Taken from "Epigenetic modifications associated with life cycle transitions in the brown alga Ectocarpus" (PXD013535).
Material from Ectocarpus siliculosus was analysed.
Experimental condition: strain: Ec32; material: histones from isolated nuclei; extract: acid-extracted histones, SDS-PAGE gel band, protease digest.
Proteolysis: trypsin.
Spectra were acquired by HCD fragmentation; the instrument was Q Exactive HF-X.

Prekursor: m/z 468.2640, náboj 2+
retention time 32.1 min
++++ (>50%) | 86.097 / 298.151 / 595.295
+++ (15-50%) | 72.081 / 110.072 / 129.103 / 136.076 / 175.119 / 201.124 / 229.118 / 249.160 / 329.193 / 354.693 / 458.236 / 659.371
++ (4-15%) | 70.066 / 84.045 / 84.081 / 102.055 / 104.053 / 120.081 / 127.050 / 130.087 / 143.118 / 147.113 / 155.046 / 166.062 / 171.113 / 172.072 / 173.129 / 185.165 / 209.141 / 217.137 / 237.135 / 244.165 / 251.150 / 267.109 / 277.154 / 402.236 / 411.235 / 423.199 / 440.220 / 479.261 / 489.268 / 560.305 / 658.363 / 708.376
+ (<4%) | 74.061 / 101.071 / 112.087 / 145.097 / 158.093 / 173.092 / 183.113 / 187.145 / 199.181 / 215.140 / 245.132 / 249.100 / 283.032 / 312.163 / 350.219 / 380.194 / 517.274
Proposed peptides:
1) YIVASPSAK, near certain, 99%
Mods: none
Calculated monoisotopic mass: 934.5124 Da
Matched intensity: 40%
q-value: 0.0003
Measured neutral mass: 934.513 Da
Peak annotations: imm L/I at 86.097 | imm Y at 136.076 | a2 at 249.160 | y2-17 at 201.124 | imm V at 72.081 | y7 at 659.371 | y1-18 at 129.103 | imm P at 70.066 | y1 at 147.113 | imm K-17 at 84.081 | b2 at 277.154 | y4 at 402.236 | y6 at 560.305 | y1-17 at 130.087 | y5 at 489.268
Probable co-eluting peptide: DLIHEPGR/2 at m/z 468.75, with y1 at 175.119 | b2 at 229.118 | y3 at 329.193 | y4 at 458.236 | b4 at 479.261 | y5 at 595.295 | y6 at 708.376